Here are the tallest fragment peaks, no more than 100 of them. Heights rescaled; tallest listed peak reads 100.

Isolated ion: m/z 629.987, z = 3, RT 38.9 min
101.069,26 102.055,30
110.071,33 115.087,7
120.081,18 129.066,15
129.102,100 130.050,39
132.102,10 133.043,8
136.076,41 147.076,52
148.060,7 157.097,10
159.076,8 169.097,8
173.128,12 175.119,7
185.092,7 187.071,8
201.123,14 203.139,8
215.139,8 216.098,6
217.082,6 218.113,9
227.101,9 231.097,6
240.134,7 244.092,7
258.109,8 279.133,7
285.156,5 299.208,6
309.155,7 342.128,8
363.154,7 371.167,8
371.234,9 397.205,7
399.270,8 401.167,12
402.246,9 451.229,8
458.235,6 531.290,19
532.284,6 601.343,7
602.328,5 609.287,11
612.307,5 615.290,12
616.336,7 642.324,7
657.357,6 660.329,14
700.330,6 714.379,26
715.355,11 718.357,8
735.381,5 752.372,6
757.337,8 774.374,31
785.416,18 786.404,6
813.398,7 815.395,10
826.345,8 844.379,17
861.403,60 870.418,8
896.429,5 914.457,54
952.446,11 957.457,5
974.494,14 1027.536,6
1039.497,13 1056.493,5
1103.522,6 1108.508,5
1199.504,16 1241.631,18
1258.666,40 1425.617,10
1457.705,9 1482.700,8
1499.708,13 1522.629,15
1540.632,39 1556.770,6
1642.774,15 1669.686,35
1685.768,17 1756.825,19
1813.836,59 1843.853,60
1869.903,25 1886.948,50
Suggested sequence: KAVTEQGAELSNEERNL
Certainty: 99%
Alternative assignments: -
Mods: none | Formula: C77H130N24O31 | Calculated mass: 1886.9334 Da | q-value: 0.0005 | Source protein: 14-3-3 protein theta (Ywhaq, P68254) | Residues: 27-43 | Taxon: Mus musculus | Neutral mass: 1886.939 Da | Order taken from the database: K1-V3, T4-Q6, R15-N16
Peak assignments:
| m/z | ion |
|---|---|
| 102.055 | immonium E |
| 132.102 | y1 |
| 258.109 | int(GAE) |
| 299.208 | b3 |
| 402.246 | y3 |
| 531.290 | y4 |
| 642.324 | y5-18 |
| 657.357 | b6 |
| 660.329 | y5 |
| 714.379 | b7 |
| 757.337 | y6-17 |
| 774.374 | y6 |
| 785.416 | b8 |
| 813.398 | b15-17(2+) |
| 844.379 | y7-17 |
| 861.403 | y7 |
| 870.418 | b16-17(2+) |
| 914.457 | b9 |
| 957.457 | y8-17 |
| 974.494 | y8 |
| 1027.536 | b10 |
| 1103.522 | y9 |
| 1756.825 | b16 |

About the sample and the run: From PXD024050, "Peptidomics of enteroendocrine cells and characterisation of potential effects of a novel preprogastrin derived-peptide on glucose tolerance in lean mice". Organism: Mus musculus. These are peptides measured without any protease digest. Spectrometer: Q Exactive.